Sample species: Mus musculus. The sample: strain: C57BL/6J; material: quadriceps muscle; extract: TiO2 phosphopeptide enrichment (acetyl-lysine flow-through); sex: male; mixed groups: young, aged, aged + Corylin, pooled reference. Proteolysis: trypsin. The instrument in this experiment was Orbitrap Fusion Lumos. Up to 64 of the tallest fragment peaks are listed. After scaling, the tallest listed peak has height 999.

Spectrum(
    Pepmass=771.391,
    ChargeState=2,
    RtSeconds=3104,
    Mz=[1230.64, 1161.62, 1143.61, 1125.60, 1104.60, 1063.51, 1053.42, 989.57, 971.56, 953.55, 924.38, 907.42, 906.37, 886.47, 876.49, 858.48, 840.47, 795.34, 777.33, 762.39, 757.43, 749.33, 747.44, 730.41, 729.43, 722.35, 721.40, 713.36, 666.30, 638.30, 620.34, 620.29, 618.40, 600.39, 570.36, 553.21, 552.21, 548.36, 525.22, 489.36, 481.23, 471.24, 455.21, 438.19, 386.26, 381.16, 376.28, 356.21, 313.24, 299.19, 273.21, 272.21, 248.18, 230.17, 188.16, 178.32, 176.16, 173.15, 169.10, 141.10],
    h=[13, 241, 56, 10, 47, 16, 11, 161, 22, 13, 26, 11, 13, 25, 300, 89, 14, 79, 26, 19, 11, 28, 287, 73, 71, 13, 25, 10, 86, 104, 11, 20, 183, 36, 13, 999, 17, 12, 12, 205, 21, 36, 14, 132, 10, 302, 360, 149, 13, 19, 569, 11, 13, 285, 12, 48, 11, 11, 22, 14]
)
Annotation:
  376.28 y1+ +K[+229.1629]
  489.36 y2+ +L
  618.40 y3+ +E
  747.44 y4+ +E
  876.49 y5+ +E
  989.57 y6+ +L
  1104.60 y7+ +D
  1161.62 y8+ +G
  381.16 b1+ +[+229.1629]-C[+47.9847]
  438.19 b2+ +G
  553.21 b3+ +D
  666.30 b4+ +L
  795.34 b5+ +E
  924.38 b6+ +E
  1053.42 b7+ +E
  600.39 y3-H2O+
  729.43 y4-H2O+
  858.48 y5-H2O+
  971.56 y6-H2O+
  1143.61 y8-H2O+
  777.33 b5-H2O+
  906.37 b6-H2O+
  525.22 a3+
  638.30 a4+
  762.39 prec-H2O++
  230.17 tag ion
Possible sequences:
1. [+229.1629]-C[+47.9847]GDLEEELK[+229.1629] 90%
Modifications: a TMT 6/10/11-plex tag on the N-terminus, trioxidation on C1 and a TMT 6/10/11-plex tag on K9 | Calculated mass: 1540.7696 Da | Intensity explained: 76% | Cleavages seen: 8 of 8 | Precursor neutral mass: 1540.767 Da | Order not fixed by the main ion series: none